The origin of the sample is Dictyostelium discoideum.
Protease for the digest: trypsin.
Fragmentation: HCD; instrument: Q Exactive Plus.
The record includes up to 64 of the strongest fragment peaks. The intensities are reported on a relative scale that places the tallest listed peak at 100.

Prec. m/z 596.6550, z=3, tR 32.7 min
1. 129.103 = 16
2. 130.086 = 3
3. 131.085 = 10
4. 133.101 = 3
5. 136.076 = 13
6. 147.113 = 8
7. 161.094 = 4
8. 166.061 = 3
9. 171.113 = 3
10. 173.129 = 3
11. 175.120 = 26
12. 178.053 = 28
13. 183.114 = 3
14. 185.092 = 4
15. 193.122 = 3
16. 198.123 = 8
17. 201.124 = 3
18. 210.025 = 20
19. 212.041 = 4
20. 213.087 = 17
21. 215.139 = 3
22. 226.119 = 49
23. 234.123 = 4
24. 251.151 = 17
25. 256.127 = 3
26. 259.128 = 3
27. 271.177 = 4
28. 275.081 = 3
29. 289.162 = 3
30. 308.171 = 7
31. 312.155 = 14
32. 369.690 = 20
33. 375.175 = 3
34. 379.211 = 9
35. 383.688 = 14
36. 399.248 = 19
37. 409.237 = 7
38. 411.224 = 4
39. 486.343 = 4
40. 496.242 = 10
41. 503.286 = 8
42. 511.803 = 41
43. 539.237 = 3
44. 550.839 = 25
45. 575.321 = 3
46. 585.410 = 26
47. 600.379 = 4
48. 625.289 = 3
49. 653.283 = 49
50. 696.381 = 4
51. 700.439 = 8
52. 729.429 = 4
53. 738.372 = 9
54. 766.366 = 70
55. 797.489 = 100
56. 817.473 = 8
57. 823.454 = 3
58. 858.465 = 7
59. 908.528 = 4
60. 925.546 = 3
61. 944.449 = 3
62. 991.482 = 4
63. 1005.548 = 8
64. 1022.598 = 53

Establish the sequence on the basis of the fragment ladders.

Precursor m/z 596.6550, charge 3+, neutral mass 1786.943 Da.

Here is the y series, read from the C-terminus and starting from water plus a proton (19.018):
y1 175.120: +156.102 = R
y? 486.343: +311.223 = an unassigned stretch
y? 585.410: +99.067 = V
y? 700.439: +115.029 = D
y? 797.489: +97.050 = P
y? 925.546: +128.057 = Q
y? 1022.598: +97.052 = P
Delta mass, final y ion to intact peptide (MH+): 765.35 = an unassigned stretch

Take a proton (1.007) as the start and read the b series from the N-terminus:
b2 251.151: +250.144 = a gap that fits H + L/I (order open)
b3 308.171: +57.020 = G
b4 379.211: +71.040 = A
b5 539.237: +160.026 = C(+57.02)
b6 653.283: +114.046 = N
b7 766.366: +113.083 = L/I
b9 991.482: +225.116 = a gap that fits P + Q (order open)

Together the steps give [250.144]GAC[+57.0215]NLPQPDV[311.223]R, with each open stretch written as its mass. L is written for L/I.

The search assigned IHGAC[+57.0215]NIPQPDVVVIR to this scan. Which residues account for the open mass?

The gap of 250.144 is IH, calculated 250.143.
The gap of 311.223 is VVI, calculated 311.221.
Total: 1786.951 Da calculated, 1786.943 Da from the precursor.

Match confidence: 99%
Identified fragments:
175.120: y1
185.092: internal PD-CO
198.123: internal PQ-CO
213.087: internal PD
226.119: internal PQ
251.151: b2
271.177: y2-NH3
275.081: internal C[+57.0215]N
308.171: b3
312.155: internal PDV
375.175: b7-NH3^2
379.211: b4
383.688: b7^2
399.248: y7^2
411.224: internal PDVV
486.343: y4
496.242: b9^2
503.286: y9-NH3^2
511.803: y9^2
539.237: b5
585.410: y5
625.289: a6
653.283: b6
696.381: y12-H2O^2
700.439: y6
738.372: a7
766.366: b7
797.489: y7
908.528: y8-NH3
925.546: y8
991.482: b9
1022.598: y9